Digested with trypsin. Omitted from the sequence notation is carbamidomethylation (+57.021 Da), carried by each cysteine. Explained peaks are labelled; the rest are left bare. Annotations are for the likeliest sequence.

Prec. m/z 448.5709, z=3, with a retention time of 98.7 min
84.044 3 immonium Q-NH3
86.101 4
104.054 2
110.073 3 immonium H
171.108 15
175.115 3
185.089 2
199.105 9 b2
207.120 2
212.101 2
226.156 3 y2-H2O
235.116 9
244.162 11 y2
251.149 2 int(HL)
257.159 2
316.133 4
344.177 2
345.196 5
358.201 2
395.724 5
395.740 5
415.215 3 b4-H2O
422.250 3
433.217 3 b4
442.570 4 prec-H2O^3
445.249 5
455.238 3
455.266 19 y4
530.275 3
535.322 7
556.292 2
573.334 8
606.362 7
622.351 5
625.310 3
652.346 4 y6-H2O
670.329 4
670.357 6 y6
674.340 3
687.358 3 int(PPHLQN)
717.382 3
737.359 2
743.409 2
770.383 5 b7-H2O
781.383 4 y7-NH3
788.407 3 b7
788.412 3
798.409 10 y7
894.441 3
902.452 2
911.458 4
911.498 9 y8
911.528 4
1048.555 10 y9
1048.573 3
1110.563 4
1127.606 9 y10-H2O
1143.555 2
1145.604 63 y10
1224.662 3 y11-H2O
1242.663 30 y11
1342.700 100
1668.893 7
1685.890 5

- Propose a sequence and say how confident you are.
  TPPHLQNTPNPK [99%]

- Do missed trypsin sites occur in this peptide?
  No missed cleavages.